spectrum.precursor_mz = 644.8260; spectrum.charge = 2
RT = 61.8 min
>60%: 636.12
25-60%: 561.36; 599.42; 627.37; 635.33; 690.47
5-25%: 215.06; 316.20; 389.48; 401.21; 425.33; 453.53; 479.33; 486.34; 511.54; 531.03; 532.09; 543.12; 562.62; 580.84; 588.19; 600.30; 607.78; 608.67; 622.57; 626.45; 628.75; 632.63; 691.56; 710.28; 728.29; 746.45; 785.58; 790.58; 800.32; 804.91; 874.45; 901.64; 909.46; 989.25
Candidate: DLADALEN(deam)GTIR - 90%
Theoretical neutral mass: 1287.6307 Da
Neutral mass: 1287.637 Da
Order taken from the database: D1-L2, A3-D4, N8-G9, T10-R12
Peak identities: {"prec-H2O++": 636.12, "y5": 561.36, "y6": 690.47, "b6": 599.42, "b7": 728.29, "y3": 389.48, "y8": 874.45, "y10++": 531.03, "b5": 486.34, "b6 iso1": 600.30, "b7-H2O": 710.28, "y7-H2O": 785.58, "y6 iso1": 691.56}

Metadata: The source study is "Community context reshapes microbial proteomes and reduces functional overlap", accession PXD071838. Proteolysis: trypsin. MS/MS fragmentation: CID. Fragment masses are of low resolution, good to about 0.5 m/z.